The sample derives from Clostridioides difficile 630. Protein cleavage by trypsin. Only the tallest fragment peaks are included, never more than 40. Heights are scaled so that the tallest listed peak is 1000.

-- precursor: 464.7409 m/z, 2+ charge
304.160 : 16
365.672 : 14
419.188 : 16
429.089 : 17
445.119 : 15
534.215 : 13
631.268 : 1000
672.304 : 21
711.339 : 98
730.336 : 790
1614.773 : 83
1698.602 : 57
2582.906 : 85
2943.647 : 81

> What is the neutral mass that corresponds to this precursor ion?
With 1.00728 as the proton mass, (m/z − 1.00728) × 2 = 927.467 Da.

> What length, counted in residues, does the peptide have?
The peptide is 8 residues long.

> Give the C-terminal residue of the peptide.
Arginine (R)

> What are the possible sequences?
VVVPDDER (0.99)

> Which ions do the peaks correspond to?
631.268 y(5), 730.336 y(6), 419.188 y(3), 304.160 y(2), 365.672 y(6)(2+), 534.215 y(4)

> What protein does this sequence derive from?
Carbamoyl phosphate synthase large chain (carB1, Q181J0), residues 424 to 431; the same sequence is also encoded elsewhere (other genes: 1).

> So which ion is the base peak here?
The identity of the m/z 631.268 peak is y(5): the last 5 residues (PDDER), charge 1+.

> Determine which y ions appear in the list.
y2, y3, y4, y5 and y6.

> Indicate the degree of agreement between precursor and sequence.
The computed m/z is 464.7404; the error is therefore +1.2 ppm.